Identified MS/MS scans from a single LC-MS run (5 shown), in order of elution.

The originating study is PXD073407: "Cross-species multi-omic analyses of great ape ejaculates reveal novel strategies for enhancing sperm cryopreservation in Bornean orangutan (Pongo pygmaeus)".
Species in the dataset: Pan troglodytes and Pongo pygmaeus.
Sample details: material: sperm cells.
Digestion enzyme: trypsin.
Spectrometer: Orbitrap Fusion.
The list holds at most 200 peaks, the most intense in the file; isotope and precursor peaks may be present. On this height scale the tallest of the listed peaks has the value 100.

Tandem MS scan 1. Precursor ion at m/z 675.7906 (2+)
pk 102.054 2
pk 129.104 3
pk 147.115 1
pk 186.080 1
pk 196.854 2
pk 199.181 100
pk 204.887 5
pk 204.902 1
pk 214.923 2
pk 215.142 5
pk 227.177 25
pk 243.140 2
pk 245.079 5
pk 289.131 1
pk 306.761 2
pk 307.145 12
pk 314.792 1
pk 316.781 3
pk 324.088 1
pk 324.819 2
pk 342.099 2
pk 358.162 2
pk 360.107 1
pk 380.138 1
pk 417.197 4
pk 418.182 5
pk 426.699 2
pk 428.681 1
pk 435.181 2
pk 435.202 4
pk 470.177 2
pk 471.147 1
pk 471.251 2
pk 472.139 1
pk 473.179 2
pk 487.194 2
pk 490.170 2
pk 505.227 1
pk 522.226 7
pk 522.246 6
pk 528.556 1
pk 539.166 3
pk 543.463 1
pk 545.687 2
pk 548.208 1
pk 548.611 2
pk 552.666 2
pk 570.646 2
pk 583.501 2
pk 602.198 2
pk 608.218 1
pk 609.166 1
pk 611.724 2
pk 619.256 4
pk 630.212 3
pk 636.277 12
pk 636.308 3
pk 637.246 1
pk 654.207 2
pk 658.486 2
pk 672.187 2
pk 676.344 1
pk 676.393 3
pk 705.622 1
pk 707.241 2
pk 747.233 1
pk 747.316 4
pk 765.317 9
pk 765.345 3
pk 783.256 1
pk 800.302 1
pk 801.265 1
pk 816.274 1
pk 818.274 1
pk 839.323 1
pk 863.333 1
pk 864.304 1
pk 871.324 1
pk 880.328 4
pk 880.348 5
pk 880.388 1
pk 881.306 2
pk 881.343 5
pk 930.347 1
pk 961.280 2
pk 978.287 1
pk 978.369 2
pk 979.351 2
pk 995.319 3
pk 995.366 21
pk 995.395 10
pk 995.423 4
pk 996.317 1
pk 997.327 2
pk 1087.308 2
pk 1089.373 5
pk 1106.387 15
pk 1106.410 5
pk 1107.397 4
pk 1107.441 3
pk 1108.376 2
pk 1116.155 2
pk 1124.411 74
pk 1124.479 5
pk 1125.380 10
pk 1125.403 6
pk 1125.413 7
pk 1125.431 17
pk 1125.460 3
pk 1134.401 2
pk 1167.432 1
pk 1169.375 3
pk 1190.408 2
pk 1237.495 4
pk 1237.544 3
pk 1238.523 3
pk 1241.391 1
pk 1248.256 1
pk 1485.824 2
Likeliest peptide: LIEDDENSQC(+57.02)K
Estimated confidence: 0.99
Intensity explained: 55%
Backbone bonds with an ion: 10 of 10
Precursor neutral mass: 1349.567 Da
Annotated peaks: 102.054 = imm(E), 129.104 = y_1-H2O, 147.115 = y_1, 199.181 = a_2, 227.177 = b_2, 245.079 = int. ED, 289.131 = y_2-H2O, 307.145 = y_2, 358.162 = int. IED, 360.107 = int. EDD, 418.182 = y_3-NH3, 435.202 = y_3, 471.251 = b_4, 490.170 = int. NSQC(+57.02), 522.226 = y_4, 619.256 = y_10²⁺, 636.277 = y_5, 747.316 = y_6-H2O, 765.317 = y_6, 863.333 = y_7-NH3, 880.348 = y_7, 995.366 = y_8, 1106.410 = y_9-H2O, 1124.411 = y_9, 1237.495 = y_10

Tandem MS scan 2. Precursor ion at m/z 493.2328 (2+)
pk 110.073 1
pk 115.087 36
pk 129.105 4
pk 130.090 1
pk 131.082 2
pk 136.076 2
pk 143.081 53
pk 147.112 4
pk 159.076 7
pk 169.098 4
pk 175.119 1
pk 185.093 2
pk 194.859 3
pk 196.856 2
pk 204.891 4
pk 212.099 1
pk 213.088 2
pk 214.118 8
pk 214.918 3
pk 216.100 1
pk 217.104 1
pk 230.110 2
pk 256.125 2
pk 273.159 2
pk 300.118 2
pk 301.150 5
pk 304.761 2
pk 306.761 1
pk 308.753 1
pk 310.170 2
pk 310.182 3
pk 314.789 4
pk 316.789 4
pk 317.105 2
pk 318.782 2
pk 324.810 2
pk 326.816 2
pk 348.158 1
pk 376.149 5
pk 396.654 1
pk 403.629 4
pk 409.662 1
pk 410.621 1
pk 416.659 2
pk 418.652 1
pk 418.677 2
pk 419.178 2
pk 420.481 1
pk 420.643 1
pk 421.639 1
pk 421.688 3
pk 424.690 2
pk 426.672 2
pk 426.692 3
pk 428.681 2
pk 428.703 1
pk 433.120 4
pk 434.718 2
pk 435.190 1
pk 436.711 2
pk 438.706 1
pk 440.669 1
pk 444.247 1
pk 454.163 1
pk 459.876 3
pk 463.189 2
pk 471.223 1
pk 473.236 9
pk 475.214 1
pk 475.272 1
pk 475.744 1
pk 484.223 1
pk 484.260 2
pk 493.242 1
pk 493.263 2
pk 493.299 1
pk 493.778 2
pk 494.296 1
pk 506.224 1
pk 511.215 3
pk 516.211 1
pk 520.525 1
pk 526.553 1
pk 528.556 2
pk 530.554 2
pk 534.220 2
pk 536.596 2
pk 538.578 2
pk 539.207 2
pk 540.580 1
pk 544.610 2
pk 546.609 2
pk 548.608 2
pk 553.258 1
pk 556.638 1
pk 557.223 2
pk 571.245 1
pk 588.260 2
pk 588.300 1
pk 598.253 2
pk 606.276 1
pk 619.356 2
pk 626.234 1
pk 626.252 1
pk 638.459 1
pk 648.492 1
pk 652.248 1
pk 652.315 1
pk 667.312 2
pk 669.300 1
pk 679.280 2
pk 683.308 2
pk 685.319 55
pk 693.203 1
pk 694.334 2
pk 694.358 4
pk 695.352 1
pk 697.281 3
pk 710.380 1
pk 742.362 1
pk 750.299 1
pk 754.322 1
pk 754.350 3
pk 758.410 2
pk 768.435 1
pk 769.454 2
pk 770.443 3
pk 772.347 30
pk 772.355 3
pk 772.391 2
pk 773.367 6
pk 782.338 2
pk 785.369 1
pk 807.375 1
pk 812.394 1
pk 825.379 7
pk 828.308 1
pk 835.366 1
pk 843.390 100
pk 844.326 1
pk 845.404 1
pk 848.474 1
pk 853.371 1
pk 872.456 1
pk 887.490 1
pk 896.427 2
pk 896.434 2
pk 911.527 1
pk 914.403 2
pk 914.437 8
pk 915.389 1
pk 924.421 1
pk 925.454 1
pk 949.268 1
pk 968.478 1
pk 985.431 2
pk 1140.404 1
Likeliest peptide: AAASPDYYK
Estimated confidence: 0.99
Intensity explained: 56%
Backbone bonds with an ion: 7 of 8
Precursor neutral mass: 984.451 Da
Annotated peaks: 115.087 = a_2, 131.082 = int. AS-CO, 136.076 = imm(Y), 143.081 = b_2, 147.112 = y_1, 159.076 = int. AS, 185.093 = int. SP, 213.088 = int. PD, 214.118 = b_3, 300.118 = int. SPD, 301.150 = b_4, 376.149 = int. PDY, 473.236 = y_3, 484.223 = prec-H2O²⁺, 571.245 = y_4-NH3, 588.260 = y_4, 667.312 = y_5-H2O, 685.319 = y_5, 754.350 = y_6-H2O, 772.355 = y_6, 825.379 = y_7-H2O, 843.390 = y_7, 896.427 = y_8-H2O, 914.437 = y_8

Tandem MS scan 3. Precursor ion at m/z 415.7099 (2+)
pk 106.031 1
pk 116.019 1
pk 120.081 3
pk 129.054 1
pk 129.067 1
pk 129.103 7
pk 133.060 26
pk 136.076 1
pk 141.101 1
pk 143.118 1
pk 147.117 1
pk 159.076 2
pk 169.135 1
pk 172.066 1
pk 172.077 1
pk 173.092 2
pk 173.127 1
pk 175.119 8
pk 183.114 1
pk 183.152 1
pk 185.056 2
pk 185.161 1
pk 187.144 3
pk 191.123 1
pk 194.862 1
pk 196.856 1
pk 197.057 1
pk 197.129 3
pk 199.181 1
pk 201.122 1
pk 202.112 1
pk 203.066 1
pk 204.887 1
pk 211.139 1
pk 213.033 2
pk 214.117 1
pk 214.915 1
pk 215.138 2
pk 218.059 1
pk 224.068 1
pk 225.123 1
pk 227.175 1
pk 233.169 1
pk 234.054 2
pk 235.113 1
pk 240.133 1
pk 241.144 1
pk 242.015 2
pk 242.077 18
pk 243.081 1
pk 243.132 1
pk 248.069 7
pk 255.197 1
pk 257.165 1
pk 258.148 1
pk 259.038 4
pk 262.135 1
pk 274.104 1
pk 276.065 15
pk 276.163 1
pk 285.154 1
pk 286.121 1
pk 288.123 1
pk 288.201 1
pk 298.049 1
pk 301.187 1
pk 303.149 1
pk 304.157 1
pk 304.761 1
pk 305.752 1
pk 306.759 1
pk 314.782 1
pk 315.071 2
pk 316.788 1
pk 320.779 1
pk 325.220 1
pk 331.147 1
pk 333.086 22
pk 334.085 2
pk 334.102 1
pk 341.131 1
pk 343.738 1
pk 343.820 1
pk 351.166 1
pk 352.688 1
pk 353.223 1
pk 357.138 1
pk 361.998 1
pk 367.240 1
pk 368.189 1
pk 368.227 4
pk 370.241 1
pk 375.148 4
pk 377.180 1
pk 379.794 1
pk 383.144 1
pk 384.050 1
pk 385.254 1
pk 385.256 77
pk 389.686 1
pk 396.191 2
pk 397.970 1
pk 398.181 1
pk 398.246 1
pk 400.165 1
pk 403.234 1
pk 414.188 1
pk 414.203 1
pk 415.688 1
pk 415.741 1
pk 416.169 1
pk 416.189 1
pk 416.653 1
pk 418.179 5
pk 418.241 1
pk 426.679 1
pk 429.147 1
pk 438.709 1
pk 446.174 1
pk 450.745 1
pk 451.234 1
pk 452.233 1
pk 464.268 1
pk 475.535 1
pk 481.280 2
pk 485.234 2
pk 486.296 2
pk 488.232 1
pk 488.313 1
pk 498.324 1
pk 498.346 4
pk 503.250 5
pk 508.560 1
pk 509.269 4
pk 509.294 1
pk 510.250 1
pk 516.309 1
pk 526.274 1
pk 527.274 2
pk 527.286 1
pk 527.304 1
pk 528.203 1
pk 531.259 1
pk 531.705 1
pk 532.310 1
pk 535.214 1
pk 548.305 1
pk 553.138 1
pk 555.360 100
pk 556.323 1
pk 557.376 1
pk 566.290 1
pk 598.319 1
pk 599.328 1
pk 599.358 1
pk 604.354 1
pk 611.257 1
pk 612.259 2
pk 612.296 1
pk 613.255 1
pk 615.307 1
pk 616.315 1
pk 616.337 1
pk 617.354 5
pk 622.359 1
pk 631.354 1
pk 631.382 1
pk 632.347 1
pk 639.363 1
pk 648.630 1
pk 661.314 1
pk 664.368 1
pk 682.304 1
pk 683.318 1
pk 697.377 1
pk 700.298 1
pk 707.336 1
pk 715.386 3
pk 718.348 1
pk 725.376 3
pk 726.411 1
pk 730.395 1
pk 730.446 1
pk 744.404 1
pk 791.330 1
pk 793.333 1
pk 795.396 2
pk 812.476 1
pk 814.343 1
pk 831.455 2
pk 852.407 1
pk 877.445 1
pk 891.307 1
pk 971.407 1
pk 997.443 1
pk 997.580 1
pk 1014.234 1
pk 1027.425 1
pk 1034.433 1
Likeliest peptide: DC(+57.02)GIPLR
Estimated confidence: 0.99
Intensity explained: 50%
Backbone bonds with an ion: 6 of 6
Precursor neutral mass: 829.405 Da
Annotated peaks: 175.119 = y_1, 218.059 = int. C(+57.02)G, 248.069 = a_2, 276.065 = b_2, 288.201 = y_2, 315.071 = b_3-H2O, 333.086 = b_3, 368.227 = y_3-NH3, 385.256 = y_3, 446.174 = b_4, 498.346 = y_4, 555.360 = y_5, 715.386 = y_6

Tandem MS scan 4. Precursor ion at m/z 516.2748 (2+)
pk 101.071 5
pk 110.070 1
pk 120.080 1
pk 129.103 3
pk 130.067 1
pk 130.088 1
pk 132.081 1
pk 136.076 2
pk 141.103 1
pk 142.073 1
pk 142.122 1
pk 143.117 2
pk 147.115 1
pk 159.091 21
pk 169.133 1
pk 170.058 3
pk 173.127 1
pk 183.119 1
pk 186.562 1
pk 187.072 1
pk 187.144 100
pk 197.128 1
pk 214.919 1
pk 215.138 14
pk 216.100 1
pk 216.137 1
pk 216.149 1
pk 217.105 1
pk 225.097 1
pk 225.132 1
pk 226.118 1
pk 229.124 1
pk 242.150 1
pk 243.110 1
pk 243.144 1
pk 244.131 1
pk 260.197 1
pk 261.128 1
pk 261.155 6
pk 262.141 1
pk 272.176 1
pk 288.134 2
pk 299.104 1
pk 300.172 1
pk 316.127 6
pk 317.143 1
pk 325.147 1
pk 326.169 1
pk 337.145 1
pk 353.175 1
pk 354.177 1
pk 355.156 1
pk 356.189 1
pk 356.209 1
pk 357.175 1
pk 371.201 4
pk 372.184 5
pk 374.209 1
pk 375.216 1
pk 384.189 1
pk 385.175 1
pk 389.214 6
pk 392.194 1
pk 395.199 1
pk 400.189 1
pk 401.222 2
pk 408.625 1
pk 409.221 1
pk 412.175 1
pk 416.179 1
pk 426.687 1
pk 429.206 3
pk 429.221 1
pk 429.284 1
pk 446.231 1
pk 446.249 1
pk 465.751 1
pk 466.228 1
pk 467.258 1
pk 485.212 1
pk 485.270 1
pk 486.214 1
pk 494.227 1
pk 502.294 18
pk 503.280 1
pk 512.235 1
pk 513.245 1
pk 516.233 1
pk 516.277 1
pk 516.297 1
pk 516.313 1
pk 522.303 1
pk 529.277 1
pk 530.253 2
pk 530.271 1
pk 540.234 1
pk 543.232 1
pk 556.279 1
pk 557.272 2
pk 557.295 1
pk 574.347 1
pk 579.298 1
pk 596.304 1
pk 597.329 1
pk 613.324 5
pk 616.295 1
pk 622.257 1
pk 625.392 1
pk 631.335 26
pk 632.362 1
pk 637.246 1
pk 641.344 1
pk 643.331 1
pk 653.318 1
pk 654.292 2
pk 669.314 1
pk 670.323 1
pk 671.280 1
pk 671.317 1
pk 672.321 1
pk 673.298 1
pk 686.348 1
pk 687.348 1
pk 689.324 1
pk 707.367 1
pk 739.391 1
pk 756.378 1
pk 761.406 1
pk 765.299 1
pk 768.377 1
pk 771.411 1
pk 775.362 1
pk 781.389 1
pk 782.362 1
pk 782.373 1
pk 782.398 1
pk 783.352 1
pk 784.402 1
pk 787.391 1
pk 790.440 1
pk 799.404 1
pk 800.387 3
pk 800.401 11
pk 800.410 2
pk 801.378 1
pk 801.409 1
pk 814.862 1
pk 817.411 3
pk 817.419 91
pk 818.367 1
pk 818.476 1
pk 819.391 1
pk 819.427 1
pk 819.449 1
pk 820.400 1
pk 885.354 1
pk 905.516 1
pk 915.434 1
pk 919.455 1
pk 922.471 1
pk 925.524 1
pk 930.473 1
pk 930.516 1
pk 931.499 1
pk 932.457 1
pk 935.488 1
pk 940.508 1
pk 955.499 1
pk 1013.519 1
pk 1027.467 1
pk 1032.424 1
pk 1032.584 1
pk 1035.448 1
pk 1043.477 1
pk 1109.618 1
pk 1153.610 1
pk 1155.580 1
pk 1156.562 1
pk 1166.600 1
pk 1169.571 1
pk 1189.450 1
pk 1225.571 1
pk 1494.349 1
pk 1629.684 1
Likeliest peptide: TLWEIQNK
Estimated confidence: 0.99
Intensity explained: 77%
Backbone bonds with an ion: 7 of 7
Precursor neutral mass: 1030.535 Da
Annotated peaks: 101.071 = imm(Q), 129.103 = y_1-H2O, 130.088 = y_1-NH3, 147.115 = y_1, 159.091 = imm(W), 187.144 = a_2, 197.128 = b_2-H2O, 215.138 = b_2, 242.150 = int. IQ, 243.110 = int. QN, 243.144 = y_4-NH3²⁺, 244.131 = y_2-NH3, 261.155 = y_2, 272.176 = int. LW-CO, 288.134 = int. WE-CO, 300.172 = int. LW, 316.127 = int. WE, 371.201 = y_3-H2O, 372.184 = y_3-NH3, 389.214 = y_3, 401.222 = b_3, 409.221 = y_6²⁺, 465.751 = y_7²⁺, 485.270 = y_4-NH3, 502.294 = y_4, 516.277 = prec²⁺, 530.253 = b_4, 557.272 = int. WEIQ, 613.324 = y_5-H2O, 631.335 = y_5, 643.331 = b_5, 771.411 = b_6, 799.404 = y_6-H2O, 800.387 = y_6-NH3, 817.419 = y_6, 930.516 = y_7

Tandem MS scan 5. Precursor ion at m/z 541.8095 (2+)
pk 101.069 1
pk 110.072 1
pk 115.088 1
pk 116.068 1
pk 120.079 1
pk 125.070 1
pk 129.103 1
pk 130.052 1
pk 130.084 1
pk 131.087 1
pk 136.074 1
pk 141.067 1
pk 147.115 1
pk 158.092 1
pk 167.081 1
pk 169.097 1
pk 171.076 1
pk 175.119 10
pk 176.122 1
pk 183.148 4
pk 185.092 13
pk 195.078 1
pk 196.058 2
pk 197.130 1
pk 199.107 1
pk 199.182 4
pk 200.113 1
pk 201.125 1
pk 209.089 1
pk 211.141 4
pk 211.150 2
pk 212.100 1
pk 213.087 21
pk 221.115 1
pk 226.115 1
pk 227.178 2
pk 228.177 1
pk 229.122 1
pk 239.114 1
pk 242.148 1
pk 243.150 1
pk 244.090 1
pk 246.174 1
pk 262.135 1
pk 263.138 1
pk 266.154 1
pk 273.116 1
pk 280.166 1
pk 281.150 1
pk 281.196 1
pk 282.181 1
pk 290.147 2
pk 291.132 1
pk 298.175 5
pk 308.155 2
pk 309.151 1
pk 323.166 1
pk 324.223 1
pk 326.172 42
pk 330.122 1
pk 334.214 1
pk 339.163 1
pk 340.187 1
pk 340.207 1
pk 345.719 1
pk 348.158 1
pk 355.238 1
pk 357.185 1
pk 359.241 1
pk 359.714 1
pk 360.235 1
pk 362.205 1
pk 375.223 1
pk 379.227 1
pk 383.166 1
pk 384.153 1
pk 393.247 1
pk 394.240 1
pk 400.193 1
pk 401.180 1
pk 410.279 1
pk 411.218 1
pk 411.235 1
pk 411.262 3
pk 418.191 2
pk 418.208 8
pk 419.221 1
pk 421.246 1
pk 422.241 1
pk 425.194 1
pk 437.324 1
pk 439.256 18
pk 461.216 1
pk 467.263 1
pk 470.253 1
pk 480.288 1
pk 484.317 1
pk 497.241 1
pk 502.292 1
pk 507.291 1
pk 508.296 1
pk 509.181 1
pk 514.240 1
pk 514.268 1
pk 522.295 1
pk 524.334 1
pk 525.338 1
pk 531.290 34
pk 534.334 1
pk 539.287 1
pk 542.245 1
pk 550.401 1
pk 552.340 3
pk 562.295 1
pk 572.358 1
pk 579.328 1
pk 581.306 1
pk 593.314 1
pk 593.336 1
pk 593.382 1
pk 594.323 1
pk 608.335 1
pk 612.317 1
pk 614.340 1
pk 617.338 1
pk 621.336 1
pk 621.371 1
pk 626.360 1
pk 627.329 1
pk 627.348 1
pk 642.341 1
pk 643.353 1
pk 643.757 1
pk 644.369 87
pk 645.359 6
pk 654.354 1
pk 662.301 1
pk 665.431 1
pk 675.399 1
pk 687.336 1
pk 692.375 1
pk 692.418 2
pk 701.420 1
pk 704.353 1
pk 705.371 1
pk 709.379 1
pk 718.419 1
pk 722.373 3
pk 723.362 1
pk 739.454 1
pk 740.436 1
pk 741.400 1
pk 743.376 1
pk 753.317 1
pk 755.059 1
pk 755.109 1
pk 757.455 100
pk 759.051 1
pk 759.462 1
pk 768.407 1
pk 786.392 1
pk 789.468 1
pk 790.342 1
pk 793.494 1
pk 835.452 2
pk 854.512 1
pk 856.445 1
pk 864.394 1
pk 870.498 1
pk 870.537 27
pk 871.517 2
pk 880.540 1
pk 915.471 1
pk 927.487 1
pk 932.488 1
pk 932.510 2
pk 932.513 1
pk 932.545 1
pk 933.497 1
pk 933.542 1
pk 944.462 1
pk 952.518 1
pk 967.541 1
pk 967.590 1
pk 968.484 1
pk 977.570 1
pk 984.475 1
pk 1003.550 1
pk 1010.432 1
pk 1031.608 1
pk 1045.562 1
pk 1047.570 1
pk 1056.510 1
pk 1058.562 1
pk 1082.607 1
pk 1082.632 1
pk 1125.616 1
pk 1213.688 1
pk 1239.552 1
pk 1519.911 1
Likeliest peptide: DPIIILQDR
Estimated confidence: 0.99
Intensity explained: 80%
Backbone bonds with an ion: 8 of 8
Precursor neutral mass: 1081.604 Da
Annotated peaks: 158.092 = y_1-NH3, 175.119 = y_1, 176.122 = y_1 13C, 185.092 = a_2, 195.078 = b_2-H2O, 199.182 = int. II-CO, 213.087 = b_2, 227.178 = int. II, 242.148 = int. LQ, 273.116 = y_2-NH3, 290.147 = y_2, 298.175 = a_3, 308.155 = b_3-H2O, 326.172 = b_3, 379.227 = y_6²⁺, 400.193 = y_3-H2O, 401.180 = y_3-NH3, 411.262 = a_4, 418.208 = y_3, 421.246 = b_4-H2O, 439.256 = b_4, 514.268 = y_4-NH3, 531.290 = y_4, 534.334 = b_5-H2O, 552.340 = b_5, 626.360 = y_5-H2O, 627.348 = y_5-NH3, 644.369 = y_5, 665.431 = b_6, 739.454 = y_6-H2O, 740.436 = y_6-NH3, 757.455 = y_6, 793.494 = b_7, 870.537 = y_7, 967.590 = y_8
Probable co-eluting peptide: APNKPLAPLEAEFVK (3+, m/z 541.97): 147.115 = y_1, 169.097 = b_2, 393.247 = y_3, 411.235 = b_4, 522.295 = y_4, 621.371 = b_6, 722.373 = y_6, 835.452 = y_7, 932.510 = y_8, 1003.550 = y_9, 1213.688 = y_11